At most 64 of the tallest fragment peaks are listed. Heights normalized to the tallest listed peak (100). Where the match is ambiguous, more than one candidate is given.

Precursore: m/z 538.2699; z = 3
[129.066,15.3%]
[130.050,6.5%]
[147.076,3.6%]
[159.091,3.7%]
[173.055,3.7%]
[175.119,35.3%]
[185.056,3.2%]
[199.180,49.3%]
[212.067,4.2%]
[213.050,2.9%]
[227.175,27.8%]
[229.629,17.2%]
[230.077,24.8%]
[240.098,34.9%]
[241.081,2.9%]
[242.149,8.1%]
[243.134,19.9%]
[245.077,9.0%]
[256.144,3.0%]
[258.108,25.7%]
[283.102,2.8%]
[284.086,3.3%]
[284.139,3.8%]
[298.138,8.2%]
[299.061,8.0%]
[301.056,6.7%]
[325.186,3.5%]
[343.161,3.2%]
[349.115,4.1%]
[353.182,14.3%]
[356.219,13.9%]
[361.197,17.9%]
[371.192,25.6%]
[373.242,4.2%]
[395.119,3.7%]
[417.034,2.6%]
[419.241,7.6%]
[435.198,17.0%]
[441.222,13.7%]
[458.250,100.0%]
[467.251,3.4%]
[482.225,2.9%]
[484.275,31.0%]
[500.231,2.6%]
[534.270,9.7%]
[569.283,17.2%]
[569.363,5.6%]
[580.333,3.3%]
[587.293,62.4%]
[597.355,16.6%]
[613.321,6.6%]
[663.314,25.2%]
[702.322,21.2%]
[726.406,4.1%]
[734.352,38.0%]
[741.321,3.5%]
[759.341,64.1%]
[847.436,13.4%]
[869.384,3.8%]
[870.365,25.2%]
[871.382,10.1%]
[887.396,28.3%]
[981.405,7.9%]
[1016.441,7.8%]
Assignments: 175.119 y1 | 361.197 y2 | 458.250 y3 | 229.629 y3 2+ | 587.293 y4 | 702.322 y5 | 759.341 y6 | 887.396 y7 | 1016.441 y8 | 227.175 b2 | 356.219 b3 | 484.275 b4 | 597.355 b5 | 726.406 b6 | 441.222 y3-NH3 | 569.283 y4-H2O | 741.321 y6-H2O | 869.384 y7-H2O | 870.365 y7-NH3 | 435.198 y7-H2O 2+ | 467.251 b4-NH3 | 580.333 b5-NH3 | 199.180 a2 | 569.363 a5 | 173.055 int. GD | 240.098 int. EQ-H2O | 242.149 int. QL | 243.134 int. IE | 245.077 int. DE | 256.144 int. PW-CO | 258.108 int. EQ | 284.139 int. PW | 353.182 int. IEQ-H2O | 371.192 int. IEQ | 500.231 int. EQLE | 159.091 W immonium
Possible peptides:
1) LIEQLEQGDEPWR | 99%
Precursor mass error: -0.9 ppm | Precursor neutral mass: 1611.788 Da | Stretches of unproven order: none

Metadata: Taxon: Homo sapiens. Proteins were cut into peptides with trypsin. The spectra were recorded with HCD fragmentation.